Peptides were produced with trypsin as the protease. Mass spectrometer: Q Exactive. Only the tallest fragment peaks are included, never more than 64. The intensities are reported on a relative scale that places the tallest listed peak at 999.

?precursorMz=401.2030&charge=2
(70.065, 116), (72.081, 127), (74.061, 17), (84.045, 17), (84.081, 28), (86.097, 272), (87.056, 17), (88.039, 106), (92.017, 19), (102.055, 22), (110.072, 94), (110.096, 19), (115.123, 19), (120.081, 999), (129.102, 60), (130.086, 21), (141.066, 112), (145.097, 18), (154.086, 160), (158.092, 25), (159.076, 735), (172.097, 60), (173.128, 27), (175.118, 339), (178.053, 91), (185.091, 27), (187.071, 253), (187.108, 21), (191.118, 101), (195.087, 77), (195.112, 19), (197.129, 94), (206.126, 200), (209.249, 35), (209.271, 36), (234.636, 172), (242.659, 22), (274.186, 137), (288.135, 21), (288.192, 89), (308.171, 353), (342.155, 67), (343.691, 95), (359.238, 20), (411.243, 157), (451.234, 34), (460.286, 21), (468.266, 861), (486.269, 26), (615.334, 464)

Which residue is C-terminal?
R = arginine.

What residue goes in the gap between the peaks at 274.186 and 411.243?
The gap amounts to 137.057; the matching residue is histidine (H) at residue mass 137.059.

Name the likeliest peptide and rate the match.
DAFGHVR, probability 99%

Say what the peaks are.
V immonium 72.081; a1 88.039; H immonium 110.072; F immonium 120.081; y1-NH3 158.092; a2 159.076; y1 175.118; b2 187.071; int. GH 195.087; y4(2+) 234.636; y2 274.186; y5(2+) 308.171; int. FGH 342.155; y6(2+) 343.691; y3 411.243; y4-NH3 451.234; y4 468.266; y5 615.334

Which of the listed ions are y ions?
y1, y2, y3, y4, y5 and y6.

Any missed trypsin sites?
No missed cleavages.